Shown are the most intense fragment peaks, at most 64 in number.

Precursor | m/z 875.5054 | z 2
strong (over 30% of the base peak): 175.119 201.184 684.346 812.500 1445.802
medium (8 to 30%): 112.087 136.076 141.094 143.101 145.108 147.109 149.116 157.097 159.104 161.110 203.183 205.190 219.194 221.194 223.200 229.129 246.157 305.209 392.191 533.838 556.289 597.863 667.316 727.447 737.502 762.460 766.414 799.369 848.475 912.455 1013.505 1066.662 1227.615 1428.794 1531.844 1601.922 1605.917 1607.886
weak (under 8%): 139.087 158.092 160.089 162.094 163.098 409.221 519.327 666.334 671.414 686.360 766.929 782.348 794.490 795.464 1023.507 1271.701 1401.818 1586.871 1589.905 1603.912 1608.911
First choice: (+304.21)-K(+304.21)TLDQFYAR
Confidence in the match: firm
Competing matches: none
PTMs: an iTRAQ 8-plex tag on the N-terminus and an iTRAQ 8-plex tag on K1 | Elemental formula: C66[13C]14H128N20[15N]2O21 | Calculated monoisotopic mass: 1749.0035 Da | Mass error: -4.1 ppm | Intensity explained: 38% | Bonds covered: 8 of 8 | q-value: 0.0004 | From protein: Vacuolar proton pump subunit B (PHATRDRAFT_24978, B7FQQ8) | Protein positions: 483-491 | Organism: Phaeodactylum tricornutum
Annotation: y5 684.346, y1 175.119, y8 1013.505, b5 2+ 597.863, b4 2+ 533.838, immonium Y 136.076, b4 1066.662, b1 737.502, y5-NH3 667.316, y3-NH3 392.191, y7 912.455, y6 799.369, y2-NH3 229.129, y2 246.157, y4 556.289, immonium R-NH3 112.087, y1-NH3 158.092, y3 409.221, b6 2+ 671.414, y6-NH3 782.348

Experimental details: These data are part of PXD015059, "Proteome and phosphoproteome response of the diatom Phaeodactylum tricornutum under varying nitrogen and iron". organism=Phaeodactylum tricornutum. Experimental condition: material: cells. Proteolytic enzyme: trypsin. Tandem mass spectra were obtained on LTQ Orbitrap Velos.